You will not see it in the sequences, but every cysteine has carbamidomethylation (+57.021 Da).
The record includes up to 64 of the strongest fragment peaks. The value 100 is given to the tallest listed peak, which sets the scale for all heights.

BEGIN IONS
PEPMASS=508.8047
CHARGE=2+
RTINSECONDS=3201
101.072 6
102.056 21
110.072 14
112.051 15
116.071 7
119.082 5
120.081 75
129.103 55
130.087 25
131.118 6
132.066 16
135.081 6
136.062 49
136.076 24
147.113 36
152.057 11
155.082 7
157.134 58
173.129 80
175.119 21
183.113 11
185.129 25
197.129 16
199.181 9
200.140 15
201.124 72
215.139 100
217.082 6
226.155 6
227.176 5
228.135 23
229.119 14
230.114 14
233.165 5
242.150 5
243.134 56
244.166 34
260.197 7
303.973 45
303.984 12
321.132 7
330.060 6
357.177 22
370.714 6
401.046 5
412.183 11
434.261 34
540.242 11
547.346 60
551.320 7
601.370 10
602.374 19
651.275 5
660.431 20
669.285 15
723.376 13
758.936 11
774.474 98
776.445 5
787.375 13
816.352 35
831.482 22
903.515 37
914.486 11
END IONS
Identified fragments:
immonium E	102.056
y1-H2O	129.103
y1-NH3	130.087
y1	147.113
a2	215.139
b2	243.134
y2	260.197
b3	357.177
y4	434.261
y5	547.346
y6	660.431
y7	774.474
y8	903.515
Hits:
1) LENIISSLK: near certain, 99%
Modifications: none | Molecular formula: C45H81N11O15 | Error: +3.4 ppm | Share of listed intensity explained: 38% | Bond coverage: 7 of 8 | From protein: Intermembrane lipid transfer protein VPS13A (Vps13a, Q5H8C4) | Taxon: Mus musculus | Observed mass: 1015.595 Da

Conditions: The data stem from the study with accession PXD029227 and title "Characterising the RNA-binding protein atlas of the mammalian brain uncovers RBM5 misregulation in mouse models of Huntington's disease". Sample origin: Mus musculus. Proteins were cut into peptides with trypsin. Fragmentation used: HCD.